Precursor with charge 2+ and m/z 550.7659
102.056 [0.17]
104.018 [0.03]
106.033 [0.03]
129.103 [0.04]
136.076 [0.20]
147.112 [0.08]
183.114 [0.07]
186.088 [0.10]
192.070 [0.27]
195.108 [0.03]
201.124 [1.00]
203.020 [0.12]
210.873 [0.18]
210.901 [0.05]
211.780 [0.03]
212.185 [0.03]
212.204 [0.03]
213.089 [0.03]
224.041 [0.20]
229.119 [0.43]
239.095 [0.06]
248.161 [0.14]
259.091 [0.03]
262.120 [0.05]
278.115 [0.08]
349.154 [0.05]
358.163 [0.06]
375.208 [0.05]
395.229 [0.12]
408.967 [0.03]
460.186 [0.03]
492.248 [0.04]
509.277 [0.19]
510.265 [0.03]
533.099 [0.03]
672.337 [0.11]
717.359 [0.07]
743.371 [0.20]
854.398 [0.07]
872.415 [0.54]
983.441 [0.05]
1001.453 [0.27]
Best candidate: VEEAYNFTK (prob. 0.99)
Mods: none | Elemental formula: C50H73N11O17 | Precursor error: -1.2 ppm | Matched intensity: 71% | Bond coverage: 8 of 8 | Protein: Small ribosomal subunit protein uS2 (rpsB, P21464) | Protein's organism: Bacillus subtilis
Fragment matches: 102.056: imm. E; 129.103: y1-18; 136.076: imm. Y; 147.112: y1; 201.124: a2; 229.119: b2; 248.161: y2; 259.091: internal-EE; 262.120: internal-NF; 278.115: internal-YN; 358.163: b3; 395.229: y3; 492.248: y4-17; 509.277: y4; 672.337: y5; 743.371: y6; 854.398: y7-18; 872.415: y7; 983.441: y8-18; 1001.453: y8

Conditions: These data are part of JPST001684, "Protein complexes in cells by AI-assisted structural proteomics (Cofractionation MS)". Source species: Bacillus subtilis subsp. subtilis str. 168. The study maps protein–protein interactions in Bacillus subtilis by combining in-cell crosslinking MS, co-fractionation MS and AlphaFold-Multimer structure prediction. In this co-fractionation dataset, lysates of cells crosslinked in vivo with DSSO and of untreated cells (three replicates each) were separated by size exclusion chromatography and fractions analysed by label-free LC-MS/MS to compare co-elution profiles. Sample conditions: strain: 168. Protein cleavage by trypsin. Which instrument? Q Exactive.